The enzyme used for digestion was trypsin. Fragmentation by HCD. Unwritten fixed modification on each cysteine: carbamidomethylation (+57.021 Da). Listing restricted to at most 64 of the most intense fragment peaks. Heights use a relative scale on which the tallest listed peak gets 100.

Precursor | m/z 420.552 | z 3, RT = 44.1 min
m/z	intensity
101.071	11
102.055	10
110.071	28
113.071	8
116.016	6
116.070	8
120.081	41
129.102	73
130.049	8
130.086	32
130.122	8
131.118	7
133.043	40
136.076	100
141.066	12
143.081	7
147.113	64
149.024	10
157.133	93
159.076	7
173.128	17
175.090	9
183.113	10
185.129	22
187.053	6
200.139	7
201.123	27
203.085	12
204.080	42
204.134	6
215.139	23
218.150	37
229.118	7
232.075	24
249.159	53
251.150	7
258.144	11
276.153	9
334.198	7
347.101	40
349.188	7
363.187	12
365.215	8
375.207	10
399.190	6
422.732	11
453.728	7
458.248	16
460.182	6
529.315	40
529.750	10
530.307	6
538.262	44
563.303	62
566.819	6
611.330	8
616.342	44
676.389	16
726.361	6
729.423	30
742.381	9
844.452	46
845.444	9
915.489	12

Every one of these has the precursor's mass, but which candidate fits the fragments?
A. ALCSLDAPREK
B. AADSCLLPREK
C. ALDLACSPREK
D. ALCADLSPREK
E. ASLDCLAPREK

D, sequence ALCADLSPREK. Matched b and y ions stand at 7 for A, 4 for B, 6 for C, 12 for D and 4 for E.

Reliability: 0.99
Ion assignments: 102.055 = Imm-E, 129.102 = y1-H2O, 130.086 = y1-NH3, 133.043 = Imm-C(cam), 147.113 = y1, 157.133 = a2, 185.129 = b2, 258.144 = y2-H2O, 276.153 = y2, 347.101 = internal-CAD, 365.215 = y6(2+), 422.732 = y7(2+), 458.248 = y8(2+), 460.182 = internal-LCAD, 529.315 = y4, 529.750 = y9-NH3(2+), 538.262 = y9(2+), 616.342 = y5, 729.423 = y6, 844.452 = y7, 915.489 = y8